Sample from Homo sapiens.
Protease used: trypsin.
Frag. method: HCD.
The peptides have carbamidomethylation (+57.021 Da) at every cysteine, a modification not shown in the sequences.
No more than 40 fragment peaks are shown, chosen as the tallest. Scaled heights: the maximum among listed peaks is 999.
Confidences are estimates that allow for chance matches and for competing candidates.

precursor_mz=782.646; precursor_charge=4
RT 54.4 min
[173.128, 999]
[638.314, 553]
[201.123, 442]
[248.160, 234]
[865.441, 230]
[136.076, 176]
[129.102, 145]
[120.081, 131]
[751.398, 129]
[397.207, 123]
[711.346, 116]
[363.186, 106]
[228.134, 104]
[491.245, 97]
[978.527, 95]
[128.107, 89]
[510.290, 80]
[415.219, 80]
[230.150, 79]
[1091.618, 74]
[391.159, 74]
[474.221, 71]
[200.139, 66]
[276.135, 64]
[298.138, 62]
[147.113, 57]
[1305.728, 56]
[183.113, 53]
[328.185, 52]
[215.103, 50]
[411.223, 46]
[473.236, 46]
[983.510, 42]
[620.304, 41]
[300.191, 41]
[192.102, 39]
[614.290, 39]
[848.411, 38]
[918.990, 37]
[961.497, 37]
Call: SIVDLYTGNAEEDADTKTLLLNIFQDTK, probability 90%
Chemical formula: C137H219N33O50
Share of listed intensity explained: 90%
Bonds covered: 12 of 27
Protein match: ERO1-like protein beta (ERO1B, Q86YB8)
Position in protein: 324-351
Stretches of unproven order: S1-I2, L5-L19
Peak labels:
ion	m/z
imm. F	120.081
y1-H2O+	129.102
imm. Y	136.076
y1+	147.113
a2+	173.128
b2-H2O+	183.113
int. LN-CO	200.139
b2+	201.123
int. VD	215.103
int. LN	228.134
y2-H2O+	230.150
y2+	248.160
int. FQ	276.135
b3+	300.191
int. IVD	328.185
y3+	363.186
int. FQD	391.159
b4-H2O+	397.207
b4+	415.219
y4-H2O+	473.236
y4-NH3+	474.221
y4+	491.245
b5-H2O+	510.290
y5-H2O+	620.304
y5+	638.314
y6+	751.398
y7-NH3+	848.411
y7+	865.441
y8-NH3+	961.497
y8+	978.527
y9+	1091.618